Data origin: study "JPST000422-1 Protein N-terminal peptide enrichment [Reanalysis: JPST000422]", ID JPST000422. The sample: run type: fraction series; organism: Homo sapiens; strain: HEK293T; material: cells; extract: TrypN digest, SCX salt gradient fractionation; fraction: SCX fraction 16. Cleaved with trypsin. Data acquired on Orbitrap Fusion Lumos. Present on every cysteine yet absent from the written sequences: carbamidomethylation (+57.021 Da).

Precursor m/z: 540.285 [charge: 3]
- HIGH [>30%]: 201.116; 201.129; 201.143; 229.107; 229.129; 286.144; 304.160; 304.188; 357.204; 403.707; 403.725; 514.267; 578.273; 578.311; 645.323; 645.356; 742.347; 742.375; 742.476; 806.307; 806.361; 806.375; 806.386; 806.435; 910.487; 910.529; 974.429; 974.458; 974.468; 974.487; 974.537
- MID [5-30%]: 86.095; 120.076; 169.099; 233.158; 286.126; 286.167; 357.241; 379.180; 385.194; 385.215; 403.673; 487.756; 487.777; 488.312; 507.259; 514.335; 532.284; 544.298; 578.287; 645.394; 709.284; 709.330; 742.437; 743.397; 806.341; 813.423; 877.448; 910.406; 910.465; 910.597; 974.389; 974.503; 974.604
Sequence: DLGVFIPAPMAQGM(ox)R
Probability correct: 0.99
Monoisotopic mass: 1617.8007 Da | Explained intensity: 30% | Bond coverage: 9 of 14 | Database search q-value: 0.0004 | Order not fixed by the main ion series: D1-G3, A11-Q12, G13-R15
Annotation: 201.129 is a2 | 286.144 is b3 | 742.375 is y7-64 | 910.487 is b9 | 514.267 is b5-18 | 806.361 is y7 | 974.458 is y9 | 645.323 is y6-64 | 578.273 is y5 | 645.356 is b6 | 379.180 is y3 | 532.284 is b5 | 709.330 is y6 | 910.465 is y9-64 | 742.437 is b7 | 86.095 is L/I immonium | 385.215 is b4 | 813.423 is b8 | 403.673 is y7^2+